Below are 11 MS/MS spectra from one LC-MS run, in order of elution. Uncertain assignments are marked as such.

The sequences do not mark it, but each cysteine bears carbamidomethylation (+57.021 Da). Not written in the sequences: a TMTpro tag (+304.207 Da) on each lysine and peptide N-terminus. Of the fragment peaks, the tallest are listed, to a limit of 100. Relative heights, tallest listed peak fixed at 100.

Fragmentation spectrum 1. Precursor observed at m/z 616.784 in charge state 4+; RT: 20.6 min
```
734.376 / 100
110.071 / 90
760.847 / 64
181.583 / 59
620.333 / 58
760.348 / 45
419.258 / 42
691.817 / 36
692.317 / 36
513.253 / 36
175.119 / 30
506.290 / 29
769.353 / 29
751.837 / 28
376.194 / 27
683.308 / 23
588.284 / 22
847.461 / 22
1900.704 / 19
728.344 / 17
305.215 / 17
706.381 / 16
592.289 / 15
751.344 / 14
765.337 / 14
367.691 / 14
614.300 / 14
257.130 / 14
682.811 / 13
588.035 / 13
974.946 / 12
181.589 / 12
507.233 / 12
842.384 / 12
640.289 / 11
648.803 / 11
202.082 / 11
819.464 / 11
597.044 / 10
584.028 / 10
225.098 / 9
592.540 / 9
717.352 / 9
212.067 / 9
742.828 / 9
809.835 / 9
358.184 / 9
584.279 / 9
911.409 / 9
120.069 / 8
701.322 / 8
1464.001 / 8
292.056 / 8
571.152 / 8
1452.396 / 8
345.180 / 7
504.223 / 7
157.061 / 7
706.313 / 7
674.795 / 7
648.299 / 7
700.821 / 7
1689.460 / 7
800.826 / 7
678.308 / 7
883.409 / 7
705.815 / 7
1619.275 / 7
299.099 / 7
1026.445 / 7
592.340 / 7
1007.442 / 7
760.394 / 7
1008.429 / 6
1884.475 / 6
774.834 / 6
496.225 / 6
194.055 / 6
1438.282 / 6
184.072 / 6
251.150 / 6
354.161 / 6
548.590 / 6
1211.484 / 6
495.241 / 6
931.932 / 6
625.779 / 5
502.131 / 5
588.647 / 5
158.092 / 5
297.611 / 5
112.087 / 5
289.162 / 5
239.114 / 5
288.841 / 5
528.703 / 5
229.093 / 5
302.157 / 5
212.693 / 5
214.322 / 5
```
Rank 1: NSNNIHSNRNS[Phospho]NNTHSNR [85%] / NSNNIHS[Phospho]NRNSNNTHSNR [10%]
The doubt is over which residue is modified.
Theoretical neutral mass: 2463.1074 Da
Matched peaks (first sequence): b4 (734.38); immonium H (110.07); y13-H3PO4^2 13C (760.85); b3 (620.33); y13-H3PO4^2 (760.35); b1 (419.26); y12-H3PO4^2 (691.82); y12-H3PO4^2 13C (692.32); y4 (513.25); y1 (175.12); b2 (506.29); y3 (376.19); b5 (847.46); y6 (728.34); cleaved tag (305.22); a4 (706.38); parent-H3PO4^4 (592.29); y5 (614.30); y4^2 (257.13); y7 (842.38); y11-H3PO4^2 13C (648.80); internal SN (202.08); a5 (819.46); internal HS (225.10); parent-H3PO4^4 13C (592.54); b4-NH3 (717.35); y3-H2O (358.18); y8-H3PO4 (911.41); y11-H3PO4^2 (648.30); y13-NH3^2 (800.83); a3 (592.34); y4-NH3 (496.23); internal SN-H2O (184.07); internal IH (251.15); y4-H2O (495.24); y1-NH3 (158.09); immonium R-NH3 (112.09); y2 (289.16); internal TH (239.11); internal NN (229.09)

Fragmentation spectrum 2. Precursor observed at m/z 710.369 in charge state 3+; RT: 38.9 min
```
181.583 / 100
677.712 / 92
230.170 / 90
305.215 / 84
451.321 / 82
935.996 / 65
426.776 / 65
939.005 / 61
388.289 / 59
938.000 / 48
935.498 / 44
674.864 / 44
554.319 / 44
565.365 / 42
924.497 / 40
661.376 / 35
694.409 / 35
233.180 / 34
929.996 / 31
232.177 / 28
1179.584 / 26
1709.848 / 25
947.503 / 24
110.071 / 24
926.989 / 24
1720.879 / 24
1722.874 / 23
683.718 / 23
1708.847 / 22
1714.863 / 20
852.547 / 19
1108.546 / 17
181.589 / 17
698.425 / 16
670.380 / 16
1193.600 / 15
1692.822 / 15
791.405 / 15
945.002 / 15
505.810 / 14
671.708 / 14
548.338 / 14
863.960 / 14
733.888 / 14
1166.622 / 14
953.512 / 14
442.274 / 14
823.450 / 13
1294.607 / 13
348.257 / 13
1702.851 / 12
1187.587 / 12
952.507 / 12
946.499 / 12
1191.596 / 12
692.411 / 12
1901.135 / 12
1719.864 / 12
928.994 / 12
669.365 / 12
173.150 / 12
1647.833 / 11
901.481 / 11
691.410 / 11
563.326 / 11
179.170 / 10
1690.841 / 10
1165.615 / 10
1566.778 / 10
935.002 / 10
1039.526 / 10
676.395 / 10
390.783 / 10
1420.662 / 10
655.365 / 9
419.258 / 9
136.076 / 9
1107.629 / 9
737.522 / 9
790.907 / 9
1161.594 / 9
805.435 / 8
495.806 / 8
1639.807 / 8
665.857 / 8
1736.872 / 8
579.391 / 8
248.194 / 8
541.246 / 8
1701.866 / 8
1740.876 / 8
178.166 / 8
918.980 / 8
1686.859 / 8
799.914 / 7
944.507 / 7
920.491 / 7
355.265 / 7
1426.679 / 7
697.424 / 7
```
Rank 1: KDAS[Phospho]DTEENK [98%]
Theoretical neutral mass: 2128.0871 Da; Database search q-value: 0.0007
Matched peaks: parent-H3PO4^3 (677.71); cleaved tag (305.22); y1 (451.32); b2^2 (426.78); b5-H3PO4^2 (554.32); y2 (565.37); y5 (924.50); y3 (694.41); y8-H3PO4 (1179.58); b2 (852.55); y7-H3PO4 (1108.55); b9-H3PO4^2 13C (791.41); y2-NH3 (548.34); b8-H3PO4^2 (733.89); y4 (823.45); y9-H3PO4 (1294.61); b7-H3PO4^2 (669.37); y6 (1039.53); y3-H2O (676.40); b5-H3PO4 (1107.63); b1 (737.52); b9-H3PO4^2 (790.91); y4-H2O (805.44)

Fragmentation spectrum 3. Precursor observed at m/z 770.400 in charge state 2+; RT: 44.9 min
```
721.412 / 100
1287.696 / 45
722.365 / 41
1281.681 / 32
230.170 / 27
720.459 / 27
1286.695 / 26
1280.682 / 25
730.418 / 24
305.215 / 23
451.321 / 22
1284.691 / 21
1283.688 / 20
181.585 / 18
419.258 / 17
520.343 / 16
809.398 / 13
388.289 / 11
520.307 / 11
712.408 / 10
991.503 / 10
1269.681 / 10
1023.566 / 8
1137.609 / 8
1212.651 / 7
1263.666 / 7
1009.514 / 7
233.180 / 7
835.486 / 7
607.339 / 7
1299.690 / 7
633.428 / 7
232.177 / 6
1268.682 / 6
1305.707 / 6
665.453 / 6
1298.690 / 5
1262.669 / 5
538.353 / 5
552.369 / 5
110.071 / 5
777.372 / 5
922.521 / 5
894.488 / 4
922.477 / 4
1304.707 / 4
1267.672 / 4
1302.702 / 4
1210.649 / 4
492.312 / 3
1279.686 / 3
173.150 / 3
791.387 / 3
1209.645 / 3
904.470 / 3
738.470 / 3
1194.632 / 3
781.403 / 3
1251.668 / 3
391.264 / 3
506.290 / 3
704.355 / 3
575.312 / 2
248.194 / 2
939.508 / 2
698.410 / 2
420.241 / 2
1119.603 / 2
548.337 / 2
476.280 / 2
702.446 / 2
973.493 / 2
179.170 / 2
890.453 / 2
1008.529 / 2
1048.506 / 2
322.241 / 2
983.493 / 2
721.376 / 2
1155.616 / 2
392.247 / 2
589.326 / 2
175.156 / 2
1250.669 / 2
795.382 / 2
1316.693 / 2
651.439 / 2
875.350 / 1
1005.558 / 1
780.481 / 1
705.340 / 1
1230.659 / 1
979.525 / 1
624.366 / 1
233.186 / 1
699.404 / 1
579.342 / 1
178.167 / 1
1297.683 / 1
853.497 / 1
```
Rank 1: NTSDSLS[Phospho]K [95%]
Theoretical neutral mass: 1538.7838 Da; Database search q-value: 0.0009
Matched peaks: parent-H3PO4^2 (721.41); b4 (722.37); y4-H3PO4 (720.46); cleaved tag (305.22); y1 (451.32); b1 (419.26); y2-H3PO4 (520.34); b5 (809.40); b2 (520.31); b7-H3PO4 (991.50); y7-H3PO4 (1023.57); y5-H3PO4 (835.49); b3 (607.34); y3-H3PO4 (633.43); y6-H3PO4 (922.52); a6 (894.49); b6 (922.48); a2 (492.31); b5-H2O (791.39); b6-H2O (904.47); a5 (781.40); a1 (391.26); b4-H2O (704.36); b3-H2O (589.33); b4-NH3 (705.34); a3 (579.34)

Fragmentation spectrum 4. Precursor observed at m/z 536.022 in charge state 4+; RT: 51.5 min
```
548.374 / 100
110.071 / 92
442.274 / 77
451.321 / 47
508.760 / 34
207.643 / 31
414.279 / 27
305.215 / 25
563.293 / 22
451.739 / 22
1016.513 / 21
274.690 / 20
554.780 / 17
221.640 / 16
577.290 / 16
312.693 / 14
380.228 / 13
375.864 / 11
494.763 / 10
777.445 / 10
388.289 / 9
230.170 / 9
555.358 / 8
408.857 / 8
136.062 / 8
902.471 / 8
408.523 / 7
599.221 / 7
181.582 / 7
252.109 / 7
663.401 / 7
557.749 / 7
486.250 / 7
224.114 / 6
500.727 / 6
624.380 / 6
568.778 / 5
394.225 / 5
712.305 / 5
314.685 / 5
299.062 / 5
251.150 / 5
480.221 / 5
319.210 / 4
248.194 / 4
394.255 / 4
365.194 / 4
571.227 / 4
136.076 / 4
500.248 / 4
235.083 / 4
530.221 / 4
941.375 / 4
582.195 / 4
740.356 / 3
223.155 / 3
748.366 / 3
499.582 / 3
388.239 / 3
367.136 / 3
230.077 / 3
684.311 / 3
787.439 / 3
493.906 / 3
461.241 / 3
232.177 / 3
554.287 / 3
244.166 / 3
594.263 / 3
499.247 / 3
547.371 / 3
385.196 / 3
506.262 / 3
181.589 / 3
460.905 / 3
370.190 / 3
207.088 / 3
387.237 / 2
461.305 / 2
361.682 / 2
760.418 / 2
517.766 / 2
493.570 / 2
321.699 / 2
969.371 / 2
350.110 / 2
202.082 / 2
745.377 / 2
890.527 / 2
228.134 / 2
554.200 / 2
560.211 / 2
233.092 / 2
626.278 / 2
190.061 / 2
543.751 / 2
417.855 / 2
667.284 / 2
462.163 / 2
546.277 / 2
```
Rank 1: HIS[Phospho]YDNHLNDPK [99%]
Theoretical neutral mass: 2140.0600 Da; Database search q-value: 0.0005
Matched peaks: y2 (548.37); immonium H (110.07); b1 (442.27); y1 (451.32); b6-H3PO4^2 (508.76); a1 (414.28); cleaved tag (305.22); b5-H3PO4^2 (451.74); b6-H3PO4 (1016.51); y2^2 (274.69); b1^2 (221.64); b7-H3PO4^2 (577.29); b3-H3PO4^2 (312.69); y4 (777.45); b2 (555.36); b5-H3PO4 (902.47); internal NH (252.11); y3 (663.40); b6^2 (557.75); internal NH-CO (224.11); b5^2 (500.73); b3-H3PO4 (624.38); b4-H3PO4^2 (394.23); internal HL (251.15); internal DNHL (480.22); internal NHL (365.19); immonium Y (136.08); internal HL-CO (223.16); b10-H3PO4^2 (748.37); internal DNH (367.14); internal DN (230.08); b4-H3PO4 (787.44); b3^2 (361.68); y4-NH3 (760.42); internal DN-CO (202.08); y5 (890.53); internal LN (228.13); b7^2 (626.28); b7^3 (417.86)

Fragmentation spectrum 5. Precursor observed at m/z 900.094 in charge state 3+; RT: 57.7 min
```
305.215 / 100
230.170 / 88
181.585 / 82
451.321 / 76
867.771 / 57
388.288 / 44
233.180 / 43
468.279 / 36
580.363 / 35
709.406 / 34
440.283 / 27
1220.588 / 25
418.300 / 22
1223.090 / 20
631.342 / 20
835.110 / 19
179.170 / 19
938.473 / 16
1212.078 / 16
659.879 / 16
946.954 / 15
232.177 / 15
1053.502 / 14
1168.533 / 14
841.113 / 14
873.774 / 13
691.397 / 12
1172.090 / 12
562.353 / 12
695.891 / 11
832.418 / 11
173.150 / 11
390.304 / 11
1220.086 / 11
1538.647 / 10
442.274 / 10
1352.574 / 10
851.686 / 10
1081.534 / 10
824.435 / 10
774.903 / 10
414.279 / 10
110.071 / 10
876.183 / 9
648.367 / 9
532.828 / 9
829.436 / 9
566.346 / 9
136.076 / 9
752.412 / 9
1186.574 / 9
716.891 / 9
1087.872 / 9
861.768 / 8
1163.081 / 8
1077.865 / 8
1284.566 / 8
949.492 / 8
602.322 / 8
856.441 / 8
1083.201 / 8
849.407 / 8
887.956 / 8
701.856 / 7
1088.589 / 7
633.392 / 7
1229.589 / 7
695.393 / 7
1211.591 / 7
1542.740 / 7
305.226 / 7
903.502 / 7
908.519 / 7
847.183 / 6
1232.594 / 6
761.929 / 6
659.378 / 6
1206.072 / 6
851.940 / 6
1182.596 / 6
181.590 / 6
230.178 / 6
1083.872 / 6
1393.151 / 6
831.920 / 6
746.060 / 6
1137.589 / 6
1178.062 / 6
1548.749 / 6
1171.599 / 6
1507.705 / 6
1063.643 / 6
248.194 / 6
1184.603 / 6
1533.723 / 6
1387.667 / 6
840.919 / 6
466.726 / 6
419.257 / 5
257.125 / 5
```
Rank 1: YYKGQS[Phospho]DDDNDEEK [99%]
Theoretical neutral mass: 2697.2629 Da; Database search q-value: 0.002
Matched peaks: cleaved tag (305.22); y1 (451.32); b1 (468.28); y2 (580.36); y3 (709.41); a1 (440.28); b2 (631.34); y5 (938.47); y6 (1053.50); y7 (1168.53); y3-H2O (691.40); y2-H2O (562.35); b9-H3PO4^2 13C (832.42); y9-H3PO4 (1352.57); y4 (824.44); immonium Y (136.08); b7-H3PO4^2 (716.89); b6-H3PO4^2 (659.38); b9-H3PO4^2 (831.92); b3 (1063.64)

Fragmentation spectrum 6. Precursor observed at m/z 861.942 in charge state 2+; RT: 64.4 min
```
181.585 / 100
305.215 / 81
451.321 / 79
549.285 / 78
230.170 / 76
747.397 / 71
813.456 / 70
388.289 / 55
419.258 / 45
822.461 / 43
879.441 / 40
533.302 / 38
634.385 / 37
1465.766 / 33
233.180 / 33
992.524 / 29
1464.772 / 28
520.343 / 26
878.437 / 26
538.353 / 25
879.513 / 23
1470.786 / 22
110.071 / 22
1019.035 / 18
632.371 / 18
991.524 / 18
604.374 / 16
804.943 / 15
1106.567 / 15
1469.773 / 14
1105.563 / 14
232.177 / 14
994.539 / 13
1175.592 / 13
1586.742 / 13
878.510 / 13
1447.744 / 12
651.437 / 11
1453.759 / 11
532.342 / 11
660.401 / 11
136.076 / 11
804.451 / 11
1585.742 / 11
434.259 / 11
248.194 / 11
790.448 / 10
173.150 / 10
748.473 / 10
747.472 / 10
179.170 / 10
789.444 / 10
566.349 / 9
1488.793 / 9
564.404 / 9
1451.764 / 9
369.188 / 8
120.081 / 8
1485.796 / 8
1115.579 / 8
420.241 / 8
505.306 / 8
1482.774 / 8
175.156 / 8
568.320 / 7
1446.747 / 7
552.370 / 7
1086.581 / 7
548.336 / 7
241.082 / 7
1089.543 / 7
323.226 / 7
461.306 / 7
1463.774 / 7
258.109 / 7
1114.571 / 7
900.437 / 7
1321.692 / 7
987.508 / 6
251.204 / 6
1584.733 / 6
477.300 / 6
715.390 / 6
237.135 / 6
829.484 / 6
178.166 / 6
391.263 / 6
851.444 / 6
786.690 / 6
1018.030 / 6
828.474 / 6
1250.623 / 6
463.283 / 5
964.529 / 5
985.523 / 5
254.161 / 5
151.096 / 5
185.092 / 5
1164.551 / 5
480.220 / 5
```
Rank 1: NNVDMINS[Phospho]K [99%]
Theoretical neutral mass: 1721.8669 Da; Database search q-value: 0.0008
Matched peaks: cleaved tag (305.22); y1 (451.32); b4 (747.40); b1 (419.26); b2 (533.30); y3-H3PO4 (634.39); y2-H3PO4 (520.34); b5 (878.44); b3 (632.37); b6 (991.52); a3 (604.37); b7 13C (1106.57); b7 (1105.56); y5-H3PO4 (878.51); y4-H3PO4 (747.47); a2 (505.31); a1 (391.26)

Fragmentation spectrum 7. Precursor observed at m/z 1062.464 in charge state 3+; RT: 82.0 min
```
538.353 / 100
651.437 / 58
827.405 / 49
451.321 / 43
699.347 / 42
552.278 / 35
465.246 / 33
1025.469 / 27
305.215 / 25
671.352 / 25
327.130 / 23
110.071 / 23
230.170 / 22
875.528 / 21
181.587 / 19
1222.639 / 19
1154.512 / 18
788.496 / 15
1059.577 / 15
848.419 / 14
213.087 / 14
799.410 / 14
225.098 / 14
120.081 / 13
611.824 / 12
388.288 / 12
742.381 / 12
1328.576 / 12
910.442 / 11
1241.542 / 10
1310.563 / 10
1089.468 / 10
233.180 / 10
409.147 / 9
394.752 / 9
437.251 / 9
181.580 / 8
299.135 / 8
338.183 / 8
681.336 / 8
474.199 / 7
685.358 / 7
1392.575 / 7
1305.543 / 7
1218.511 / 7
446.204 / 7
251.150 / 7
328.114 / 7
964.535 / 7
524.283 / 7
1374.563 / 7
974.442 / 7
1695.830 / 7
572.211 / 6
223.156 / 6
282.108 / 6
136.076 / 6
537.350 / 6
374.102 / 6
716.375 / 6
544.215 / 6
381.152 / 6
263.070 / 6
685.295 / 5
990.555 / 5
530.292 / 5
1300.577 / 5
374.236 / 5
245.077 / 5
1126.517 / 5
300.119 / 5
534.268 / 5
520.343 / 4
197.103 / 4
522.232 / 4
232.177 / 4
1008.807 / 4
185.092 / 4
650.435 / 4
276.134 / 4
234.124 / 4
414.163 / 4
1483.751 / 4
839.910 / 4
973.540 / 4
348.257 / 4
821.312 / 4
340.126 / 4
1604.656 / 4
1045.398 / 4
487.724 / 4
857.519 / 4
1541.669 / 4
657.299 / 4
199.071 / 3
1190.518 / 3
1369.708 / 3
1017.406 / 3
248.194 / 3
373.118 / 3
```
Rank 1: CSFQM[Oxidation]DESSPDNFYS[Phospho]DSHLSK [99%]
Theoretical neutral mass: 3184.3652 Da
Matched peaks: y2 (538.35); y3 (651.44); b4 (827.41); y1 (451.32); b3 (699.35); b2 (552.28); b1 (465.25); b6-CH4SO (1025.47); cleaved tag (305.22); a3 (671.35); internal PDN (327.13); immonium H (110.07); y5 (875.53); y8-H3PO4 (1222.64); b7-CH4SO (1154.51); y4 (788.50); y7-H3PO4 (1059.58); y12-H3PO4^2 (848.42); internal PD (213.09); a4 (799.41); internal SH (225.10); immonium F (120.08); y8-H3PO4^2 (611.82); y10-H3PO4^2 (742.38); b9-CH4SO (1328.58); b5-CH4SO (910.44); b8-CH4SO (1241.54); b6 (1089.47); y4^2 (394.75); a1 (437.25); internal SHL (338.18); b3-H2O (681.34); internal PDNF (474.20); y9-H3PO4^2 (685.36); b9 (1392.58); b8 (1305.54); b7 (1218.51); internal HL (251.15); a2 (524.28); b9-H2O (1374.56); b5 (974.44); y12-H3PO4 (1695.83); internal HL-CO (223.16); internal SPD-H2O (282.11); immonium Y (136.08); internal M[Oxidation]D (263.07); y6 (990.56); y7-H3PO4^2 (530.29); internal DE (245.08); internal SPD (300.12); b2-H2O (534.27); y2-H2O (520.34); internal SH-CO (197.10); internal SP (185.09); internal FQ (276.13); internal SPDN (414.16); y10-H3PO4 (1483.75); internal DSH (340.13); b11 (1604.66); y5-H2O (857.52); a7 (1190.52); y9-H3PO4 (1369.71)

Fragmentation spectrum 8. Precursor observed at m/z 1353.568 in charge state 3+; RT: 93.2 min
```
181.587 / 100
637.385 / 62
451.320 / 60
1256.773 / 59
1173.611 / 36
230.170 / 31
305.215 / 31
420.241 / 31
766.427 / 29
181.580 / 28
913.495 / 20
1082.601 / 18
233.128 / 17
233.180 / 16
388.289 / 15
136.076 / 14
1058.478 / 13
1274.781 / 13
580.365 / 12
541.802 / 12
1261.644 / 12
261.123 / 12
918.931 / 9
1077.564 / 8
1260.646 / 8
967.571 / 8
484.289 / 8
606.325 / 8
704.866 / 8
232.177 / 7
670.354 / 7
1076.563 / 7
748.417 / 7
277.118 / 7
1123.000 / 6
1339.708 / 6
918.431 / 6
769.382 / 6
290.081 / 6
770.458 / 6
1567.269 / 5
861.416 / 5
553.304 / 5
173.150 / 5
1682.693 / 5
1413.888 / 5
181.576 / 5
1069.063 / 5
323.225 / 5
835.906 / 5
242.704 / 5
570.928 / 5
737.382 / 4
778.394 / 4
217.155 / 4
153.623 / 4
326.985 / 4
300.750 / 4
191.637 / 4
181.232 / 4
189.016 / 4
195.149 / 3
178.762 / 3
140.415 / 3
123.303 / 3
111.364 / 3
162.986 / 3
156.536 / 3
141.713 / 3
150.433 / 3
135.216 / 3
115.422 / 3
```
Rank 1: DKDDEQS[Phospho]EDS[Phospho]NYDECEASPYFEGEK [30%] / DKDDEQSEDS[Phospho]NY[Phospho]DECEASPYFEGEK [25%] / DKDDEQS[Phospho]EDSNY[Phospho]DECEASPYFEGEK [15%] / DKDDEQSEDS[Phospho]NYDECEAS[Phospho]PYFEGEK [15%] / another sequence or form [15%]
The doubt is over which residue is modified.
Matched peaks (first sequence): y3 (637.39); y1 (451.32); y7 (1173.61); cleaved tag (305.22); b1 (420.24); y4 (766.43); y5 (913.50); b4 (1082.60); internal PY-CO (233.13); immonium Y (136.08); y2 (580.37); b4^2 (541.80); y8 13C (1261.64); internal PY (261.12); y6 13C (1077.56); y8 (1260.65); b3 (967.57); b3^2 (484.29); b5^2 (606.33); b7-H3PO4^2 (704.87); b6^2 (670.35); y6 (1076.56); y4-H2O (748.42); internal FE (277.12); b6 (1339.71); b8-H3PO4^2 (769.38); internal EC (290.08)

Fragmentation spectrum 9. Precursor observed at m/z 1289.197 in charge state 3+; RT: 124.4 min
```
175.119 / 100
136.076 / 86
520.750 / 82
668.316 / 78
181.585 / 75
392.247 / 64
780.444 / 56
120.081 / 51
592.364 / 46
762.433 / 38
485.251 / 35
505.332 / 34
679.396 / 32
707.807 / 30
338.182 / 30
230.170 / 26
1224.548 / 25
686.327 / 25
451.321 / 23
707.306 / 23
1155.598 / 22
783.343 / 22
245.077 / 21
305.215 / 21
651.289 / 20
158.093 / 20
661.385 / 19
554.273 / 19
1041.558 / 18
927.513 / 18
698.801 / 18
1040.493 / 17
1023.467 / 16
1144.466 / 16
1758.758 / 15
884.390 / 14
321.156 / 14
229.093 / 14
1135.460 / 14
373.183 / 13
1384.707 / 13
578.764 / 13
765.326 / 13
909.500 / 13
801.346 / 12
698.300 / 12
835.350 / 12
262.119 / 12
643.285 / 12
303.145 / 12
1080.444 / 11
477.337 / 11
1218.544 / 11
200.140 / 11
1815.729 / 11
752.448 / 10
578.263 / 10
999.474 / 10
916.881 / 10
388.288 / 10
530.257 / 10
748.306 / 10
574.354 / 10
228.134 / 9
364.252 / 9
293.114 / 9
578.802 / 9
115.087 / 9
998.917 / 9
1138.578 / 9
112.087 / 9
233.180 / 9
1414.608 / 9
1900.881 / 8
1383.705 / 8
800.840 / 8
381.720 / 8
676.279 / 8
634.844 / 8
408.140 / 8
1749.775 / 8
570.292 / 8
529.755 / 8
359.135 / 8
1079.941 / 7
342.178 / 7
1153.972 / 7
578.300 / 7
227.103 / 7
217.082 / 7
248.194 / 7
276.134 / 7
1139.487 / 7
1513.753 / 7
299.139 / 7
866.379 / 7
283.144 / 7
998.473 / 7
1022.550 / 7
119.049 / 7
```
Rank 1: SLSSTFNNIDEYYYS[Phospho]ADEEDTRDNS[Phospho]FYR [50%] / SLSSTFNNIDEY[Phospho]YYSADEEDTRDNS[Phospho]FYR [15%] / SLSSTFNNIDEYYY[Phospho]SADEEDTRDNS[Phospho]FYR [15%] / SLSSTFNNIDEYY[Phospho]YSADEEDTRDNS[Phospho]FYR [15%]
The doubt is over which residue is modified.
Matched peaks (first sequence): y1 (175.12); immonium Y (136.08); y8-H3PO4^2 (520.75); y5-H3PO4 (668.32); b1 (392.25); b5 (780.44); immonium F (120.08); b3 (592.36); b5-H2O (762.43); y3 (485.25); b2 (505.33); b4 (679.40); y11-H3PO4^2 13C (707.81); y2 (338.18); y11-H3PO4^2 (707.31); b8 (1155.60); y6-H3PO4 (783.34); internal DE (245.08); cleaved tag (305.22); y1-NH3 (158.09); b4-H2O (661.39); y4-H3PO4 (554.27); b7 (1041.56); b6 (927.51); y8-H3PO4 (1040.49); y2-NH3 (321.16); internal NN (229.09); internal DTR (373.18); b10 13C (1384.71); y9-H3PO4^2 13C (578.76); b6-H2O (909.50); internal FN (262.12); a2 (477.34); internal NI-CO (200.14); a5 (752.45); y9-H3PO4^2 (578.26); b3-H2O (574.35); internal NI (228.13); a1 (364.25); internal EY (293.11); b8-NH3 (1138.58); immonium R-NH3 (112.09); b10 (1383.71); internal DEY (408.14); internal NNI (342.18); internal DT (217.08)

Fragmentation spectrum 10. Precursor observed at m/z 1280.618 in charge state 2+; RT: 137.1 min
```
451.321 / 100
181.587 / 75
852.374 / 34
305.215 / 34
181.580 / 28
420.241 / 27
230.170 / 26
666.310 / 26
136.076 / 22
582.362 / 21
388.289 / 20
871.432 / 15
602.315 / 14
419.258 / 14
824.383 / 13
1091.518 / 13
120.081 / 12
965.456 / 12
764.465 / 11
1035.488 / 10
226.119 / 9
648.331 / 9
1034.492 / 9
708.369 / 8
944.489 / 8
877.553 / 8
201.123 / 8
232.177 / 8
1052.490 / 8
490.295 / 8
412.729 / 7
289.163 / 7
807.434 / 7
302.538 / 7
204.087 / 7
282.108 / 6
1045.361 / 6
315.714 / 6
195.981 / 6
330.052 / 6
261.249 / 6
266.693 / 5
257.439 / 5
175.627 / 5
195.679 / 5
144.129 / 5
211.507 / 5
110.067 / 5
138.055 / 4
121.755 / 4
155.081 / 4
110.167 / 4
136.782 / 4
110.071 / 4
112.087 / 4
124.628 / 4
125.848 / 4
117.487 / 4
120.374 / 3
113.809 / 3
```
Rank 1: DMDGEISQEEFLS[Phospho]IMK [99%]
Theoretical neutral mass: 2559.2135 Da; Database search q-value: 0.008
Matched peaks: y1 (451.32); b5 (852.37); cleaved tag (305.22); b1 (420.24); b3 (666.31); y2 (582.36); a5 (824.38); immonium F (120.08); b6 (965.46); y4-H3PO4 (764.47); y5-H3PO4 (877.55); b7 (1052.49)

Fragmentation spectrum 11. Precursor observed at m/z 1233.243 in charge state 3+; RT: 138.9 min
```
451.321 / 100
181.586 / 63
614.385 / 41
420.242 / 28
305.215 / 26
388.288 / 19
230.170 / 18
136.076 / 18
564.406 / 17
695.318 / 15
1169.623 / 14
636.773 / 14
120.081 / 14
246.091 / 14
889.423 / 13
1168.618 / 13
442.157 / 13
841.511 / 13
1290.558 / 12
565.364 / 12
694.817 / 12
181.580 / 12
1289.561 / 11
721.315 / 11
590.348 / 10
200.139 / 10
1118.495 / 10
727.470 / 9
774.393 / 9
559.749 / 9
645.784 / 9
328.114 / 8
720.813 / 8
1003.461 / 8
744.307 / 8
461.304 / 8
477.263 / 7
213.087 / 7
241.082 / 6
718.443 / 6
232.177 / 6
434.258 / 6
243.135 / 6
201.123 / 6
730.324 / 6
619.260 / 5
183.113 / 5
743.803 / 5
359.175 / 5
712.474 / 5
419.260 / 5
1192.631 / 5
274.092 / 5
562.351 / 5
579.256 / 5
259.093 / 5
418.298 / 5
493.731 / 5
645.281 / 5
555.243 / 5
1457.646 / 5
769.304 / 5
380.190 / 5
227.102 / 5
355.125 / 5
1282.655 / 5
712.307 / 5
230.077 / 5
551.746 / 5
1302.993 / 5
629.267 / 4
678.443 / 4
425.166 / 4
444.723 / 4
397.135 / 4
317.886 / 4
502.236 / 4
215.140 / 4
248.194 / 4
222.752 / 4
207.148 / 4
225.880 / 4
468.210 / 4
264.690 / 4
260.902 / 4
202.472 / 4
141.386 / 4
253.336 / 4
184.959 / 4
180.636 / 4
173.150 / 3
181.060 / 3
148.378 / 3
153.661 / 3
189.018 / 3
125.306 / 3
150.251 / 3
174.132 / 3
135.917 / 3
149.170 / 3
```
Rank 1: DGLS[Phospho]DDNDGNVSLIMNIEENPDDNIYK [99%]
Theoretical neutral mass: 3696.6999 Da; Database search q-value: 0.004
Matched peaks: y1 (451.32); y2 (614.39); b1 (420.24); cleaved tag (305.22); immonium Y (136.08); y7 13C (1169.62); b6-H3PO4 (889.42); y7 (1168.62); internal NPDD (442.16); y4 (841.51); b10-H3PO4 13C (1290.56); b10-H3PO4 (1289.56); b3 (590.35); b8-H3PO4 (1118.50); y3 (727.47); b5-H3PO4 (774.39); internal PDD (328.11); b7-H3PO4 (1003.46); b2 (477.26); internal IMN (359.18); a3 (562.35); internal PDDNI (555.24); y8 (1282.66)

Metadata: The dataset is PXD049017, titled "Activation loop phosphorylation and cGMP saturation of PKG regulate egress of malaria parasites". Derived from Plasmodium falciparum 3D7. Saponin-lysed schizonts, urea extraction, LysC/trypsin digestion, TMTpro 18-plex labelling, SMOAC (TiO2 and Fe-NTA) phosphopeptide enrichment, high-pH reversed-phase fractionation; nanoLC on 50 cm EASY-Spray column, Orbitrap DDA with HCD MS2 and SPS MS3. Peptides were generated by digestion with trypsin. For these measurements the instrument was Orbitrap Eclipse and fragmentation was done by HCD.